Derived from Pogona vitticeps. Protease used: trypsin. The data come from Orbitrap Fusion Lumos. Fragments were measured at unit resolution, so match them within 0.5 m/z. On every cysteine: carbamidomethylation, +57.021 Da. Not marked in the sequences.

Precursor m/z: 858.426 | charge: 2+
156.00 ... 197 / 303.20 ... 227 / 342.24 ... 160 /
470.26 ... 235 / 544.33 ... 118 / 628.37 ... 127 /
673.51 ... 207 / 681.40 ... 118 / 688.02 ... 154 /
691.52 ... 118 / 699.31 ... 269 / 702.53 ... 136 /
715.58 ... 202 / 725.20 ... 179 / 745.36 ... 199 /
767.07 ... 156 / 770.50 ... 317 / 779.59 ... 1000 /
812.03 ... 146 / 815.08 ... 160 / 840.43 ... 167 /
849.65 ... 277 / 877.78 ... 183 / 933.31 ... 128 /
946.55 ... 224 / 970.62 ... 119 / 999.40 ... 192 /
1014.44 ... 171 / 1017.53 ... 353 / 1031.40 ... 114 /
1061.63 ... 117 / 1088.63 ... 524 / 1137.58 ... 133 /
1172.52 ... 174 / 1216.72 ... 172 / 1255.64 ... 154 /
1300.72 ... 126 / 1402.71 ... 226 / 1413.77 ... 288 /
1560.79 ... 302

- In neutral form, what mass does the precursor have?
  1714.837 Da = 2 × (m/z − 1.00728).

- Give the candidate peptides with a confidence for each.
  SAPDEKAAAEAMKIFH, probability 99%

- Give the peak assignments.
  156.00: y1+, 303.20: y2+, 544.33: y4+, 946.55: y8+, 1017.53: y9+, 1088.63: y10+, 1216.72: y11+, 673.51: y12++, 779.59: y14++, 815.08: y15++, 628.37: b6+, 699.31: b7+, 770.50: b8+, 970.62: b10+, 1172.52: b12+, 1300.72: b13+, 1413.77: b14+, 1560.79: b15+, 681.40: b7-H2O+, 849.65: parent-H2O++

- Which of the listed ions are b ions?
  b6, b7, b8, b10, b12, b13, b14 and b15.

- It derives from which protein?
  glutathione transferase (LOC110081254, A0A6J0U0U1), residues 206 to 221.

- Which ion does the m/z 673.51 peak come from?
  At m/z 673.51: y12++, corresponding to the last 12 residues (EKAAAEAMKIFH), charge 2+.